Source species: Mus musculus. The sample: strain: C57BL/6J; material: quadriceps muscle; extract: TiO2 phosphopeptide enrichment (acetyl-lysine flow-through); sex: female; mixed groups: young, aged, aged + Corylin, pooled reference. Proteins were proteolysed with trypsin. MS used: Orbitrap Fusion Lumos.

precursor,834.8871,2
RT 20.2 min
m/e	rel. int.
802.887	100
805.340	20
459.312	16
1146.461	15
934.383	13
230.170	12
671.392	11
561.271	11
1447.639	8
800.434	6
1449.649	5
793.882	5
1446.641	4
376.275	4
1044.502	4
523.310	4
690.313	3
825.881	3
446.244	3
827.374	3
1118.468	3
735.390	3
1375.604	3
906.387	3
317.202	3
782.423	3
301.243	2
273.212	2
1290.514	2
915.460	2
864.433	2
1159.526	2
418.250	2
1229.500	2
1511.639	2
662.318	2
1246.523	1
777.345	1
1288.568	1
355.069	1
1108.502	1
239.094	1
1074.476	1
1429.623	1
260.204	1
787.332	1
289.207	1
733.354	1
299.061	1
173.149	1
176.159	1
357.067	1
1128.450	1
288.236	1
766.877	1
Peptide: (tmt)-SEDEDEPDM(ox)K(tmt)
How sure: confident, 99%
Elemental formula: C62[13C]8H111N13[15N]2O29S | Calculated monoisotopic mass: 1667.7602 Da | Backbone bonds with an ion: 8 of 9 | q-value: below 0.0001 | Species: Mus musculus | Neutral mass: 1667.760 Da | Order not shown by the fragments: P7-D8
Annotated peaks:
- 230.170: intact tag
- 289.207: a1
- 317.202: b1
- 376.275: y1
- 418.250: a2
- 446.244: b2
- 459.312: y2-CH4SO
- 523.310: y2
- 561.271: b3
- 662.318: a4
- 671.392: y4-CH4SO
- 690.313: b4
- 735.390: y4
- 777.345: a5
- 787.332: b5-H2O
- 800.434: y5-CH4SO
- 802.887: p-CH4SO^2
- 805.340: b5
- 825.881: p-H2O^2
- 864.433: y5
- 906.387: a6
- 915.460: y6-CH4SO
- 934.383: b6
- 1044.502: y7-CH4SO
- 1108.502: y7
- 1118.468: a8
- 1128.450: b8-H2O
- 1146.461: b8
- 1159.526: y8-CH4SO
- 1229.500: b9-CH4SO
- 1288.568: y9-CH4SO